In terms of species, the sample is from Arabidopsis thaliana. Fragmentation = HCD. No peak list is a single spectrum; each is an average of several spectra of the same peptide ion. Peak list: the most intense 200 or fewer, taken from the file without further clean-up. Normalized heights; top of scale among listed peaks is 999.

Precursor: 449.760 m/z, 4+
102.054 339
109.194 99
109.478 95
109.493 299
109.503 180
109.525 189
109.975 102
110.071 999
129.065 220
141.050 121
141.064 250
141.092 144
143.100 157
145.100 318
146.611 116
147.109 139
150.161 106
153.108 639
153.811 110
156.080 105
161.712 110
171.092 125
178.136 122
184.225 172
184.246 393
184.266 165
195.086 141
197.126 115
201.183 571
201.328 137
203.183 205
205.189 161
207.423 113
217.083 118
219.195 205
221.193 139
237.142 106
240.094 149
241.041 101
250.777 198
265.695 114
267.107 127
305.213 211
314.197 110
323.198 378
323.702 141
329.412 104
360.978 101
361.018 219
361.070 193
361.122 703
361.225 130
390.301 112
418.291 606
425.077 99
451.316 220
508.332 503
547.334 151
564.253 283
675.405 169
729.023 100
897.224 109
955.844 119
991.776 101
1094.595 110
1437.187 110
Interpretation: (itraq8)-LEQLFSEHGK(itraq8) (0.99)
Calculated monoisotopic mass: 1795.0090 Da
Intensity explained: 25%
Bonds covered: 4 of 9
Protein: 31 kDa ribonucleoprotein, chloroplastic (CP31A, Q04836)
Residues: 260-269
Order not fixed by the main ion series: Q3-E7, G9-K10
Explained peaks:
Imm-H: 110.071
b1: 418.291
y2: 508.332
y3²⁺: 323.198
Imm-E: 102.054
intact tag: 305.213
b2: 547.334
y3²⁺ isotope: 323.702
a1: 390.301